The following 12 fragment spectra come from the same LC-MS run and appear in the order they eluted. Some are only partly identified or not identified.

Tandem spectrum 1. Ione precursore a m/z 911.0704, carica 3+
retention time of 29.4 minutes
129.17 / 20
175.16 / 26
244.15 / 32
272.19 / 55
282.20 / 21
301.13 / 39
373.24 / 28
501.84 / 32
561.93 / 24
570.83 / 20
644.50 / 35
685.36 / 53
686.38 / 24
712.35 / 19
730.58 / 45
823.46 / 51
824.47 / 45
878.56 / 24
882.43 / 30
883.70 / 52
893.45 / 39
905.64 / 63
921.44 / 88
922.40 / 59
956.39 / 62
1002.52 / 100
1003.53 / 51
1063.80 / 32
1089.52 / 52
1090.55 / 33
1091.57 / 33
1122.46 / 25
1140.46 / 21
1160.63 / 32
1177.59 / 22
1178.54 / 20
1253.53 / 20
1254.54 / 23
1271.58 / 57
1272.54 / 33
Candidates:
1. NQDHSASSEPSMPTTASPGYPNTPEK selected as M+1 - 0.90
Monoisotopic mass: 2729.1875 Da | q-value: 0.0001 | Protein: Uncharacterized protein (Acer2, Q9CWF9) | Position in protein: 13-38 | Taxon: Mus musculus
What each peak is:
ion	m/z
y9	1002.52
y8	905.64
b9	956.39
b12	1271.58
y6	685.36
y10	1089.52
y9 isotope	1003.53
y14++	730.58
b12 isotope	1272.54
y10 isotope	1090.55
y11	1160.63
y9++	501.84
y3	373.24
b11-H2O	1122.46
b11-H2O++	561.93
y6 isotope	686.38
b12-NH3	1254.54
b11	1140.46
y1-H2O	129.17
b11++	570.83
b12-H2O	1253.53
a7	712.35

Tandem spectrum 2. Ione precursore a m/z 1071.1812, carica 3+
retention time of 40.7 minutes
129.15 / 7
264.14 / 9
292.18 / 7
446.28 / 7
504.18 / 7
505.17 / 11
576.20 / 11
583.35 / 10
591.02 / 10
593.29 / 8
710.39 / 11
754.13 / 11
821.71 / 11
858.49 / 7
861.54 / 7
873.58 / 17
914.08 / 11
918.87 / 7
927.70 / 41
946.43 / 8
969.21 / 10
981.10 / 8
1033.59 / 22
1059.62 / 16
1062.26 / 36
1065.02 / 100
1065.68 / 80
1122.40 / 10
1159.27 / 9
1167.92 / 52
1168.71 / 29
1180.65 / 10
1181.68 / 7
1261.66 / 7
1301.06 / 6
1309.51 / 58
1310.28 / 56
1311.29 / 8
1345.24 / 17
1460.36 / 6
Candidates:
1. QYDDAPSVPRGPTPSPVN[Deamidated]EQSSAFVHSSPR selected as M+1 - 0.55
2. QYDDAPSVPRGPTPSPVNEQSSAFVHSSPR selected as M+2 - 0.20
3. QYDDAPSVPRGPTPSPVNEQ[Deamidated]SSAFVHSSPR selected as M+1 - 0.15
Protein: Junctional cadherin 5-associated protein (Jcad, Q5DTX6) | Position in protein: 472-501 | Taxon: Mus musculus
What each peak is (top candidate):
ion	m/z
prec-H2O+++	1065.02
y25++	1309.51
y22++	1167.92
y25+++	873.58
y26++	1345.24
b5-NH3	576.20
y17++	914.08
b4-NH3	505.17
y15++	821.71
y5	583.35
a2	264.14
y22-H2O++	1159.27
b5	593.29
b8-H2O	858.49
b4-H2O	504.18
b2	292.18
y4	446.28
y28++	1460.36

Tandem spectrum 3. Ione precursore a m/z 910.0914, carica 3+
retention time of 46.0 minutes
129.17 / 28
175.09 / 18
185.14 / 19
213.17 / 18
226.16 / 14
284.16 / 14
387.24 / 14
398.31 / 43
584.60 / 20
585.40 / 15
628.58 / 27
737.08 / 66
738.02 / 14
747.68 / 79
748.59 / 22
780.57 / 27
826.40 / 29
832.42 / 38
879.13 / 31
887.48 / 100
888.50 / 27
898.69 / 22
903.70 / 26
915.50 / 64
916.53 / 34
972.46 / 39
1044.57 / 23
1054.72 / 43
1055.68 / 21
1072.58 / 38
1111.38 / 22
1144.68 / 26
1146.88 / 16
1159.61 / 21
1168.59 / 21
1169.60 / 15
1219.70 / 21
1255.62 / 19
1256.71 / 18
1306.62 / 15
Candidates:
1. NKDGKDQGEPVSPSEDEPFSWPGPK selected as M+1 - 0.90
Monoisotopic mass: 2726.2460 Da | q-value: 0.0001 | Protein: Rho GTPase-activating protein 21 (Arhgap21, Q6DFV3) | Position in protein: 31-55 | Taxon: Mus musculus
What each peak is:
ion	m/z
y13++	737.08
y8	915.50
y4	398.31
b9	972.46
b20++	1072.58
y8 isotope	916.53
b8-NH3	826.40
y1-H2O	129.17
b12++	628.58
y14++	780.57
prec-H2O+++	903.70
y9	1044.57
b11	1168.59
y10	1159.61
b12	1255.62
b12 isotope	1256.71
b11 isotope	1169.60
y3-NH3	284.16
b2-NH3 or y2-H2O	226.16
a4	387.24

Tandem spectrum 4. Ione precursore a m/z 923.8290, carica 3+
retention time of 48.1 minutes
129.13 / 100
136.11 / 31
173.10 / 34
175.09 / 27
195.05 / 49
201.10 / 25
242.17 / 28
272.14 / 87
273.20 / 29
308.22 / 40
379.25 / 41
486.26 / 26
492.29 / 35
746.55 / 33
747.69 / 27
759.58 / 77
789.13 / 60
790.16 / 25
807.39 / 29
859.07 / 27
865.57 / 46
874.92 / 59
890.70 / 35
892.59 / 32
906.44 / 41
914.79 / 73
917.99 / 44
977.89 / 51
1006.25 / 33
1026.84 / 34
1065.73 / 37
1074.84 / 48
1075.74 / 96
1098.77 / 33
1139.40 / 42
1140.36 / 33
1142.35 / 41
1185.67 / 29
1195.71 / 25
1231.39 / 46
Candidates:
1. GHLALKPFGVGDGPPRPLKEESPAGLE selected as M+1 - 0.90
Monoisotopic mass: 2767.4657 Da | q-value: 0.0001 | Protein: Zinc finger protein 48 (Znf48, Q3US17) | Position in protein: 565-591 | Taxon: Mus musculus
What each peak is:
ion	m/z
y15++	789.13
y17++	874.92
b2	195.05
y21++	1074.84
y24++	1231.39
y22++	1139.40
b22++	1142.35
b4	379.25
b3	308.22
b5	492.29
y20++	1026.84
b21++	1098.77
y25+++	859.07
y5	486.26
y23++	1195.71

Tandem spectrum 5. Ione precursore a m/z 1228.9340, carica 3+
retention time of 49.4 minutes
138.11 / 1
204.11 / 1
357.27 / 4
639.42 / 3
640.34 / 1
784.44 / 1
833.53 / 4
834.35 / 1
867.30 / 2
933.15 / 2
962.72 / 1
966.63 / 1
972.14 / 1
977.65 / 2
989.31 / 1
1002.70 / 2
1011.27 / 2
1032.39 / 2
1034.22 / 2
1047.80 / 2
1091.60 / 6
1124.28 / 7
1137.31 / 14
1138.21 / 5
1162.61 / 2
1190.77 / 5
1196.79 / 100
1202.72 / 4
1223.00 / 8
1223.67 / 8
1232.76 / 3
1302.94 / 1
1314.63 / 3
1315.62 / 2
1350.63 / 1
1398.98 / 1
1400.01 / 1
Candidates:
1. SLDGAAAAESTDRS[Phospho]PRPTSAPAIAQSQVTEGPGAPIK - 0.40
2. SLDGAAAAES[Phospho]TDRSPRPTSAPAIAQSQVTEGPGAPIK - 0.05
3. S[Phospho]LDGAAAAESTDRSPRPTSAPAIAQSQVTEGPGAPIK - 0.05
What each peak is (top candidate):
ion	m/z
y23++	1137.31
prec-H2O+++	1223.00
y34+++	1124.28
y34-H3PO4+++	1091.60
b25-H3PO4++	1202.72
y3	357.27
b14-H3PO4	1314.63
y7	639.42
y35+++	1162.61
y29-H3PO4+++	977.65
b14-H3PO4 isotope	1315.62
y7 isotope	640.34

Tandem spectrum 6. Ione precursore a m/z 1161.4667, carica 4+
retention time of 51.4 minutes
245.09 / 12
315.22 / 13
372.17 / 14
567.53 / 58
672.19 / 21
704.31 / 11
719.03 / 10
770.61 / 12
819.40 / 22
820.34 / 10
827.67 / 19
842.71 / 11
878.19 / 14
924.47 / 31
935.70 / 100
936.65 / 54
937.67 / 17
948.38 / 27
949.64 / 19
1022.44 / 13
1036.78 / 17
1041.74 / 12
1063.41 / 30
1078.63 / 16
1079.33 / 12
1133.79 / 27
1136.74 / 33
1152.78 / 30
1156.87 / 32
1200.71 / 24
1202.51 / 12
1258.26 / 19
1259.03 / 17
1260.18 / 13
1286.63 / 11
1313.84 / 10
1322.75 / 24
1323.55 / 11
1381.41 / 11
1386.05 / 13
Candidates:
1. KEDSDEDEDEEDEDDSDEDEDDEEEDEFEPPIVKGVKPAK selected as M+2 - 0.90
Monoisotopic mass: 4639.8377 Da | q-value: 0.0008 | Protein: Nucleolin (Ncl, P09405) | Position in protein: 142-181 | Taxon: Mus musculus
What each peak is:
ion	m/z
y11++	567.53
prec-H2O++++	1156.87
b9	1063.41
y11	1133.79
b8	948.38
y21++	1200.71
y23++	1322.75
b7	819.40
y15++	827.67
y25+++	949.64
y22++	1258.26
y10	1036.78
y19++	1078.63
y3	315.22
b6	704.31
b12++	719.03
b7 isotope	820.34

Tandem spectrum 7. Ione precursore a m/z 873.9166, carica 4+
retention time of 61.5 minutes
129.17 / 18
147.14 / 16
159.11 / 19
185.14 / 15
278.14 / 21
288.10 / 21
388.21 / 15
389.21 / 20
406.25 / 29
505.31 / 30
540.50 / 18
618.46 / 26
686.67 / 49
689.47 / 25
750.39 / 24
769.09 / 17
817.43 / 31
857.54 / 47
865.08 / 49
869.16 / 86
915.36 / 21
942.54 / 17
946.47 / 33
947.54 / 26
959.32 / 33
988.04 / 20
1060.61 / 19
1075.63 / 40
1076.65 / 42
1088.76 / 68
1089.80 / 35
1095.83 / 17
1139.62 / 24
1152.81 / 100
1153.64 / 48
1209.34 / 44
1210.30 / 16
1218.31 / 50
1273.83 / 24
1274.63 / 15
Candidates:
1. ASFFAASDENHRPLSAASN[Deamidated]SDQLEEQALVQMK - 0.35
2. ASFFAASDEN[Deamidated]HRPLSAASNSDQLEEQALVQMK - 0.30
3. ASFFAASDENHRPLSAASNSDQLEEQALVQMK selected as M+1 - 0.10
What each peak is (top candidate):
ion	m/z
b22++	1152.81
b21++	1088.76
y22-H2O++	1218.31
b23++	1209.34
y9	1075.63
b27+++	959.32
y8	946.47
y7	817.43
y4	505.31
y3	406.25
y5	618.46
y6	689.47
y2	278.14
b3-H2O	288.10
b19++	988.04
y3-NH3	389.21
b2	159.11
y1-H2O	129.17
b22+++	769.09
y1	147.14
y3-H2O	388.21

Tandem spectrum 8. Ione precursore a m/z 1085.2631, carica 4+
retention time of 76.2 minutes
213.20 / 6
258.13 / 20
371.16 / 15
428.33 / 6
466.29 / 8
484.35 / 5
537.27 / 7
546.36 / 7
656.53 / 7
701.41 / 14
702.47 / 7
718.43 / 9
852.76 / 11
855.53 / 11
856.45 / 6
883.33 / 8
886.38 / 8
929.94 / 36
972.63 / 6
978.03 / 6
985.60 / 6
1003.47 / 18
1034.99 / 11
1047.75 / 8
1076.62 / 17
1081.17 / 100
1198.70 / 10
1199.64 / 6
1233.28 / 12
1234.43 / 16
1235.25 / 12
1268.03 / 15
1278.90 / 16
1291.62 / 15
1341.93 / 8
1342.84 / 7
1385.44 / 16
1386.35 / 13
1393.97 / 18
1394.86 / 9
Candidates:
1. EGAAHAFAQYNMDQFTPVKIEGYDDQVLITEHGDLGNSR selected as M+1 - 0.85
Monoisotopic mass: 4336.0131 Da | Protein: F-actin-capping protein subunit alpha-1 (Capza1, P47753) | Position in protein: 48-86 | Taxon: Mus musculus
What each peak is:
ion	m/z
b3	258.13
y33+++	1268.03
b12	1291.62
y7-NH3	701.41
y8	855.53
y23+++	852.76
y11	1198.70
y7	718.43
b5	466.29
y24+++	886.38
y5	546.36
b6	537.27
y7-NH3 isotope	702.47
y26+++	978.03
y8 isotope	856.45
y8++	428.33
y11 isotope	1199.64

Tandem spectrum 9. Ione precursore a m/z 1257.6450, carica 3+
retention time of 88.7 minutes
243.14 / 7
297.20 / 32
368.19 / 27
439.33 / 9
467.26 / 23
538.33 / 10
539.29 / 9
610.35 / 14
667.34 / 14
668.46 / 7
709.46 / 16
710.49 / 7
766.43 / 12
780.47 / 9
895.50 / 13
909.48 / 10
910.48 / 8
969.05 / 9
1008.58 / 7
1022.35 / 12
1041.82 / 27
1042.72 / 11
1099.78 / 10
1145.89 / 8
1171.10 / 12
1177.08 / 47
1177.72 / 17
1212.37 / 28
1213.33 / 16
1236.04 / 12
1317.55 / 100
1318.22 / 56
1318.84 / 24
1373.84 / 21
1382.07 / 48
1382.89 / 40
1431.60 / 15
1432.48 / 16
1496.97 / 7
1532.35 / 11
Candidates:
1. IEPAQAVAEVEPLPEDYYTRPVN[Deamidated]LTEVTTLQQR - 0.15
2. IEPAQAVAEVEPLPEDYYTRPVNLTEVTTLQQ[Deamidated]R - 0.10
3. IEPAQAVAEVEPLPEDYYTRPVNLTEVTTLQ[Deamidated]QR - 0.10
What each peak is (top candidate):
ion	m/z
y22++	1317.55
y23++	1382.07
y31+++	1177.08
y20++	1212.37
y17++	1041.82
b7	709.46
y24++	1431.60
b6	610.35
y18++	1099.78
y9++	538.33
b9	909.48
b8	780.47
b10	1008.58
b2	243.14
b7 isotope	710.49

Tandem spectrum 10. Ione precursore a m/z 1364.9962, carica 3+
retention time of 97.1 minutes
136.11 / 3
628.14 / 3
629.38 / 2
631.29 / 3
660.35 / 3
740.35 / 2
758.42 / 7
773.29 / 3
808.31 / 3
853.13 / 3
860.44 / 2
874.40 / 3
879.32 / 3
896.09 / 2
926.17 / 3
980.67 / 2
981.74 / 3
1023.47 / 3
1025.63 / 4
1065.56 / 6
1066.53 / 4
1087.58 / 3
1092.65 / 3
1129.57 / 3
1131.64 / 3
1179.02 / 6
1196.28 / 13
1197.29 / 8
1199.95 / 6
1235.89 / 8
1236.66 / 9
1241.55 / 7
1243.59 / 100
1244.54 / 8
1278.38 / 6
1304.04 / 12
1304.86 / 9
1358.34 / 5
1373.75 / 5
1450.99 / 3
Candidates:
1. LGDGEASQPPLPESPPQSQLN[Deamidated]GGDALYVTADLTLENNQR - 0.45
2. LGDGEASQPPLPESPPQSQLNGGDALYVTADLTLENNQR selected as M+1 - 0.10
What each peak is (top candidate):
ion	m/z
b8	758.42
b11	1065.56
y25++	1358.34
y12	1373.75
b11 isotope	1066.53
y6	773.29
b23++	1129.57
y5	660.35
imm. Y	136.11
y7	874.40
b8-H2O	740.35

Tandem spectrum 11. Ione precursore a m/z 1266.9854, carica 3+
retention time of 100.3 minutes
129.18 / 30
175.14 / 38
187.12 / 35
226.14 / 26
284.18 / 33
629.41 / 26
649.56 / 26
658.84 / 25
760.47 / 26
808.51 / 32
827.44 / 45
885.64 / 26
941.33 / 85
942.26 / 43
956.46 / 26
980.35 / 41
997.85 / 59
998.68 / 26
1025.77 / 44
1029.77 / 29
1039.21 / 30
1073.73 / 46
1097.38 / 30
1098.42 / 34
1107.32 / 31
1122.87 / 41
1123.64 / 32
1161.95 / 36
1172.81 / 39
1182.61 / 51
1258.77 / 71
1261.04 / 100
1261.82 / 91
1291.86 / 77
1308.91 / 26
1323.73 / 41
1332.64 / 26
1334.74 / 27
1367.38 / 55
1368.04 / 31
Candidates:
1. NLQRAEDELLDLQDKVIQAEGSDSSTLAEIEVLR selected as M+1 - 0.80
2. NLQRAEDELLDLQ[Deamidated]DKVIQAEGSDSSTLAEIEVLR - 0.05
Protein: Leucine zipper protein 1 (Luzp1, Q8R4U7) | Position in protein: 36-69 | Taxon: Mus musculus
What each peak is (top candidate):
ion	m/z
prec-H2O+++	1261.04
b16++	941.33
b17++	997.85
b10	1182.61
b7	827.44
y1	175.14
b20++	1161.95
b19++	1097.38
y28+++	1029.77
b24++	1334.74
y12	1332.64
b8	956.46
y24++	1308.91
b11++	649.56
y5	629.41

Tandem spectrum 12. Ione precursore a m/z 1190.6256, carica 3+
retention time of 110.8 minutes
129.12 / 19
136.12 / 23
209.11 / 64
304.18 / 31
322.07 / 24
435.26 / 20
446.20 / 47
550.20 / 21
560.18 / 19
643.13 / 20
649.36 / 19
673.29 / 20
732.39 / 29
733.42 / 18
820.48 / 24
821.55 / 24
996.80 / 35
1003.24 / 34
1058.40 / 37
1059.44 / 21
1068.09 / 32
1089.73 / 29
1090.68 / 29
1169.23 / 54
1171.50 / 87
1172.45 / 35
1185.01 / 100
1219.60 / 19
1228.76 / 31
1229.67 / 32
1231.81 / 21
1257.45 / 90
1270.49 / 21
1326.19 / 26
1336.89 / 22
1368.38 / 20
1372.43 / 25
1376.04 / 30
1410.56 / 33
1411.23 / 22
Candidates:
1. HALLDVTPNAVDRLNYAQWYPIVVFLNPDSK selected as M+1 - 0.70
2. HALLDVTPN[Deamidated]AVDRLNYAQWYPIVVFLNPDSK - 0.05
What each peak is (top candidate):
ion	m/z
b20++	1171.50
b2	209.11
y4	446.20
b18++	996.80
y24++	1410.56
b12-NH3	1229.67
b3-H2O	304.18
y11	1228.76
b19++	1089.73
b7-H2O	732.39
b23++	1326.19
b3	322.07
y7	820.48
imm. Y	136.12
b5	550.20
b4	435.26
y6	673.29
y1-H2O	129.12
y20++ or b21++	1219.60
b6	649.36
y5	560.18

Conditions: Organism of origin: Mus musculus. The sample: strain: TX1072 female embryonic stem cell line or derived clone; material: embryonic stem cell nuclear extract; extract: anti-FLAG immunoprecipitation, on-bead digest. Protease used: trypsin. For these measurements the instrument was Orbitrap Fusion and fragmentation was done by HCD. Low-resolution MS/MS; allow 0.5 m/z on fragment masses.